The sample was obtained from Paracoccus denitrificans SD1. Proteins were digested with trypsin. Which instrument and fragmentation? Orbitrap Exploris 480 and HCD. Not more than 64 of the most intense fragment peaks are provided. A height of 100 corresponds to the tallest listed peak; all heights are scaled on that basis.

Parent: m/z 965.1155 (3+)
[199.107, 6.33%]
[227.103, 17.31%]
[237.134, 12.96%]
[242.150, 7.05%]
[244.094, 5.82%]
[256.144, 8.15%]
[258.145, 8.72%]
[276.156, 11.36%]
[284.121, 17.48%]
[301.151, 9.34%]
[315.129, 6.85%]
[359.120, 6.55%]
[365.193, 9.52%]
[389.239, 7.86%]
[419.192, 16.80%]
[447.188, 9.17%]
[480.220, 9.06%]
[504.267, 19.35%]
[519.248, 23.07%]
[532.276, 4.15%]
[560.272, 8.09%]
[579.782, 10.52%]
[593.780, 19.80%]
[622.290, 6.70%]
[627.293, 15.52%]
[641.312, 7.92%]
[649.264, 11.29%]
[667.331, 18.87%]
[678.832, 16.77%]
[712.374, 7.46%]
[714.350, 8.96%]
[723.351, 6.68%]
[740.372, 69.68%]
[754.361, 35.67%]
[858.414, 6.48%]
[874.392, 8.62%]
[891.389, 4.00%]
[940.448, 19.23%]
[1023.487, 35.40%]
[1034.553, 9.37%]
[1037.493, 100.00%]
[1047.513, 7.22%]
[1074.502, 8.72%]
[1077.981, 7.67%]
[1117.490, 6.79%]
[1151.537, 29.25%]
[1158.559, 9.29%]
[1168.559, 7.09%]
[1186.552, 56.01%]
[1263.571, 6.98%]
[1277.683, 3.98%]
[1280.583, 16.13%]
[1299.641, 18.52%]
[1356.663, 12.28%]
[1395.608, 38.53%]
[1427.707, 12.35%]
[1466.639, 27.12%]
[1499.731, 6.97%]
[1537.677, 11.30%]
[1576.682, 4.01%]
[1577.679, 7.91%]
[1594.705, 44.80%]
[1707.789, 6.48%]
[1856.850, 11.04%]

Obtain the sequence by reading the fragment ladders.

At charge 3+, a precursor m/z of 965.1155 gives a neutral mass of 2892.325 Da.

y ions, from the C-terminus, starting at water plus a proton (19.018):
y2 276.156: +257.138 = possibly E + K, or R + T
y3 389.239: +113.083 = L/I
y4 504.267: +115.028 = D
y5 667.331: +163.064 = Y
y6 754.361: +87.030 = S
y7 940.448: +186.087 = W
y8 1037.493: +97.045 = P
y9 1151.537: +114.044 = N
y10 1280.583: +129.046 = E
y11 1395.608: +115.025 = D
y12 1466.639: +71.031 = A
y13 1537.677: +71.038 = A
y14 1594.705: +57.028 = G
y15 1707.789: +113.084 = L/I
MH+ exceeds the last y ion by 1185.54, corresponding to a gap that this step does not resolve

b ladder (N-terminus first), start = proton (1.007):
b2 237.134: +236.127 = possibly H + V
b3 365.193: +128.059 = Q
b4 480.220: +115.027 = a gap consistent with D
b5 627.293: +147.073 = F
b6 740.372: +113.079 = L/I
b(n) 1023.487: +283.115 = possibly P + W
b(n) 1186.552: +163.065 = Y
b(n) 1299.641: +113.089 = L/I
b(n) 1356.663: +57.022 = G
b(n) 1427.707: +71.044 = A
b(n) 1856.850: +429.143 = a gap that this step does not resolve

So far the sequence reads <236.127>Q<115.027>FL<283.115>YLGAADENPWSYDL<257.138>, with masses in place of the unread parts. L is written for L/I.

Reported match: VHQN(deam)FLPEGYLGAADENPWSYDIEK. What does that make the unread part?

VH weighs 236.127, for the gap of 236.127.
N(deam) weighs 115.027, for the gap of 115.027.
PEG weighs 283.117, for the gap of 283.115.
EK weighs 257.138, for the gap of 257.138.
The peptide's calculated mass is 2892.324 Da.

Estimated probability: 0.99
Interpreted peaks:
199.107 PE-CO internal
227.103 PE internal
237.134 b2
242.150 LGA internal
244.094 QN(deam) internal
258.145 y2-H2O
276.156 y2
315.129 GAAD internal
359.120 DEN internal
365.193 b3
389.239 y3
447.188 PEGY internal
480.220 b4
504.267 y4
519.248 y8²⁺
560.272 PEGYL internal
593.780 b10²⁺
627.293 b5
641.312 b11-H2O²⁺
649.264 PWSYD internal
667.331 y5
678.832 b12²⁺
712.374 a6
714.350 b13²⁺
723.351 b6-NH3
740.372 b6
754.361 y6
940.448 y7
1023.487 b9
1037.493 y8
1151.537 y9
1158.559 a10
1186.552 b10
1280.583 y10
1299.641 b11
1356.663 b12
1395.608 y11
1427.707 b13
1466.639 y12
1537.677 y13
1576.682 y14-H2O
1577.679 y14-NH3
1594.705 y14
1707.789 y15
1856.850 b17